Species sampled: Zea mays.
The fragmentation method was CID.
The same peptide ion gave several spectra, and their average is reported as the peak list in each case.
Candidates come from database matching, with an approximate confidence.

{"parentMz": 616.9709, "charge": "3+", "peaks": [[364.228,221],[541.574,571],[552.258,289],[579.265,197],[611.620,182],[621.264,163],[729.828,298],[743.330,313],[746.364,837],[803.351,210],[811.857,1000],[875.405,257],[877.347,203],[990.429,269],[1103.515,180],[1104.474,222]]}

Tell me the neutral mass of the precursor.
A neutral mass of 1847.891 Da follows from (m/z − 1.00728) × 3.

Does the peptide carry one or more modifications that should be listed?
The answer is no.

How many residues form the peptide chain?
Number of residues: 15.

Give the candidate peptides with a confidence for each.
LIHMLHNDEPEEMLK (99%)

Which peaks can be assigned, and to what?
- 364.228: b3
- 541.574: y13+++
- 552.258: b9++
- 579.265: y14+++
- 621.264: y10++
- 729.828: b12++
- 743.330: y12++
- 746.364: y6
- 803.351: y13-NH3++
- 811.857: y13++
- 875.405: y7
- 990.429: y8
- 1103.515: b9
- 1104.474: y9